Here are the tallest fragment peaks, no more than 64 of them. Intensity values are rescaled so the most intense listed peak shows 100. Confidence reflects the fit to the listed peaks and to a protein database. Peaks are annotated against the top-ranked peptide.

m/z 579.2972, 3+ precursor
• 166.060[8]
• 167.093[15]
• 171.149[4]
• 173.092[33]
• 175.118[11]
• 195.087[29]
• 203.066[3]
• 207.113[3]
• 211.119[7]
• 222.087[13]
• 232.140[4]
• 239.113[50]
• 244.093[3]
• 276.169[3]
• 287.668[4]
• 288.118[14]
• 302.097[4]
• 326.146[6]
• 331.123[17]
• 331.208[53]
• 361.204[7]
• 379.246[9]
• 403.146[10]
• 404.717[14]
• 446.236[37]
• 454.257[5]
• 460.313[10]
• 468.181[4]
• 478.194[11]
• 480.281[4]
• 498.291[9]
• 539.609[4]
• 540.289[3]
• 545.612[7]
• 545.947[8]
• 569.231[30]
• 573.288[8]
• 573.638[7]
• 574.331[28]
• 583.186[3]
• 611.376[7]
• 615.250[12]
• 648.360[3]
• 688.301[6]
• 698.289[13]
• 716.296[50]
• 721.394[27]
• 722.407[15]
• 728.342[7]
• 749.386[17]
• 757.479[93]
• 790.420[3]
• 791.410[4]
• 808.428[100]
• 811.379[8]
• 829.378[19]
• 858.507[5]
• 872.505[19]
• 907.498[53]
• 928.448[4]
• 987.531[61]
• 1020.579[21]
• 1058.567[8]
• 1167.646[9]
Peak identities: 175.118 is y1+ +R | 232.140 is y2+ +G | 331.208 is y3+ +V | 446.236 is y4+ +D | 574.331 is y5+ +K | 287.668 is y5++ | 721.394 is y6+ +F | 361.204 is y6++ | 808.428 is y7+ +S | 404.717 is y7++ | 907.498 is y8+ +V | 454.257 is y8++ | 1020.579 is y9+ +L | 1167.646 is y10+ +F | 648.360 is y11++ +Q | 749.386 is y13++ +SD | 545.612 is y14+++ +H | 239.113 is b2+ +TH | 326.146 is b3+ +S | 569.231 is b5+ +DQ | 716.296 is b6+ +F | 829.378 is b7+ +L | 928.448 is b8+ +V | 790.420 is y7-H2O+ | 791.410 is y7-NH3+ | 698.289 is b6-H2O+ | 811.379 is b7-H2O+ | 211.119 is a2+ | 688.301 is a6+ | 573.288 is prec-H2O+++ | 203.066 is internal SD | 244.093 is internal DQ | 276.169 is internal FK | 331.123 is internal SDQ | 468.181 is internal HSDQ | 478.194 is internal SDQF | 545.947 is y14+++ isotope
Putative peptide: THSDQFLVSFKDVGR [confident]
Mods: none
Formula: C77H118N22O24
Precursor error: +0.5 ppm
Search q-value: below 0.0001
Protein: ATP synthase F(1) complex subunit gamma, mitochondrial (Atp5f1c, Q91VR2)
Stretches of unproven order: none

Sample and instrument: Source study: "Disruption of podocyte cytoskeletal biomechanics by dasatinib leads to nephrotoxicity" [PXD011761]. Derived from Mus musculus. Experimental condition: strain: conditionally immortalized mouse podocyte line; material: differentiated podocytes (cultured cells); treatment: dasatinib; dose: 2 µM; time: 1 h treatment; extract: phosphotyrosine immunoprecipitation, in-gel trypsin digest. Proteins were proteolysed with trypsin. Instrument of acquisition: Q Exactive.